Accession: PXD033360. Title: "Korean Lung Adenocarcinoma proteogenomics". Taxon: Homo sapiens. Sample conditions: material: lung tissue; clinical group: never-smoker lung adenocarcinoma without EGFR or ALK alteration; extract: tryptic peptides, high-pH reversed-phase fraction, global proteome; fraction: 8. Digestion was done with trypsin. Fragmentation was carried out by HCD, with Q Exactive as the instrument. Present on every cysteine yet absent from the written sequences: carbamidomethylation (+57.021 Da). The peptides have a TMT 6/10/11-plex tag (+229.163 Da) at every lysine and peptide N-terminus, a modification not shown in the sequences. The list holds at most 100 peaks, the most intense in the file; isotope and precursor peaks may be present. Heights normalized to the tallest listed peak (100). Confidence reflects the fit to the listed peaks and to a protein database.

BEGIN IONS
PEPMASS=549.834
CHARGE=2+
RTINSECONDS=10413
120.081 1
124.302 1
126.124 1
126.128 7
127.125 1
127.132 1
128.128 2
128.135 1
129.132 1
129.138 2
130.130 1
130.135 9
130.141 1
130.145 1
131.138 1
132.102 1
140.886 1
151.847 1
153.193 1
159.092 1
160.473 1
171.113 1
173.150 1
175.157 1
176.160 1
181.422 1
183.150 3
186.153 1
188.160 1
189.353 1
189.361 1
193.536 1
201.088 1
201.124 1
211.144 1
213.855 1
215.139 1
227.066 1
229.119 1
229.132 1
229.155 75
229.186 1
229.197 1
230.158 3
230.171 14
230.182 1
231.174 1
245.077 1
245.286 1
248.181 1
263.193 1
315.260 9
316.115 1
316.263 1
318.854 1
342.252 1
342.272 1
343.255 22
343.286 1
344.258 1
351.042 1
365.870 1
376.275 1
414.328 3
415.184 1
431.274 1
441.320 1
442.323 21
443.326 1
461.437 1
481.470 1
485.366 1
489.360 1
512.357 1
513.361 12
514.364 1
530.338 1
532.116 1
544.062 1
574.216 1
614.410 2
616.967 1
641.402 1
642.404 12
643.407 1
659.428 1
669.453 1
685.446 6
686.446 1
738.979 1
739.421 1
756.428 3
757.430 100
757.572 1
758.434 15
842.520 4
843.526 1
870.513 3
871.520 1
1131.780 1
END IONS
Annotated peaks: 126.124 tag reporter | 126.128 tag reporter | 127.125 tag reporter | 127.132 tag reporter | 128.128 tag reporter | 128.135 tag reporter | 129.132 tag reporter | 129.138 tag reporter | 130.130 tag reporter | 130.135 tag reporter | 130.141 tag reporter | 130.145 tag reporter | 131.138 tag reporter | 132.102 y1 | 171.113 internal-VA | 201.088 internal-AE | 201.124 internal-DI-CO | 211.144 y2-H2O | 227.066 internal-ED-H2O | 229.119 internal-DI | 229.155 y2 | 230.158 y2 iso1 | 230.171 whole tag | 231.174 whole tag iso1 | 245.077 internal-ED | 315.260 a1 | 316.115 internal-AED | 316.263 a1 iso1 | 343.255 b1 | 344.258 b1 iso1 | 414.328 a2 | 415.184 internal-VAED | 442.323 b2 | 443.326 b2 iso1 | 485.366 a3 | 513.361 b3 | 514.364 b3 iso1 | 614.410 a4 | 642.404 b4 | 643.407 b4 iso1 | 739.421 b5-H2O | 757.430 b5 | 758.434 b5 iso1 | 842.520 a6 | 843.526 a6 iso1 | 870.513 b6 | 871.520 b6 iso1
Best hit: LVAEDIPL (99%)
Mods: only the fixed ones
Elemental formula: C48[13C]4H88N9[15N]O15
Theoretical neutral mass: 1097.6535 Da
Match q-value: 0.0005
Species: Homo sapiens
Neutral mass: 1097.653 Da